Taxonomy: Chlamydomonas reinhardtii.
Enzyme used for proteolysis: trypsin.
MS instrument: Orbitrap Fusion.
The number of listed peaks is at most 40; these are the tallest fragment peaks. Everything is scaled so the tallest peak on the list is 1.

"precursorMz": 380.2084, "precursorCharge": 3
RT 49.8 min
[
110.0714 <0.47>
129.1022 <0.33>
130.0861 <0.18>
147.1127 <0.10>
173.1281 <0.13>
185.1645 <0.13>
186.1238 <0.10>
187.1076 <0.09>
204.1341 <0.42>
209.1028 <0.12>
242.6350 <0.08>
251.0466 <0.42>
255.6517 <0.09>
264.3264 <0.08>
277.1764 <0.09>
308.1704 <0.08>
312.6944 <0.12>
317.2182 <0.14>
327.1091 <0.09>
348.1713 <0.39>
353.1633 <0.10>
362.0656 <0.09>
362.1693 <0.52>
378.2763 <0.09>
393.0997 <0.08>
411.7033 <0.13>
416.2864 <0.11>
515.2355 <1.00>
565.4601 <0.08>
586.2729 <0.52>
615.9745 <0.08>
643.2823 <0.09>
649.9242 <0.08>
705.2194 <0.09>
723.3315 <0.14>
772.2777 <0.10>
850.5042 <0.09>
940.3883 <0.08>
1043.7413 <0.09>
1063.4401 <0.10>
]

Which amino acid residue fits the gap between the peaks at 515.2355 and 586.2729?
Taking the difference yields 71.0374, in agreement with alanine (A), residue mass 71.0371.

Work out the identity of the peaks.
y1: 147.1127
y2: 204.1341
y3: 317.2182
y4: 416.2864
y5^2+: 277.1764
y6^2+: 312.6944
b4: 515.2355
b5: 586.2729
b6: 723.3315
b6^2+: 362.1693
b7^2+: 411.7033
y1-H2O: 129.1022
y1-NH3: 130.0861
y2-H2O: 186.1238
y2-NH3: 187.1076
b6-H2O^2+: 353.1633
int. AH: 209.1028
int. AHV: 308.1704
Imm-H: 110.0714

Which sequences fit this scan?
RGWDAHVLGK
Match confidence: very high, 99%
Also possible: none found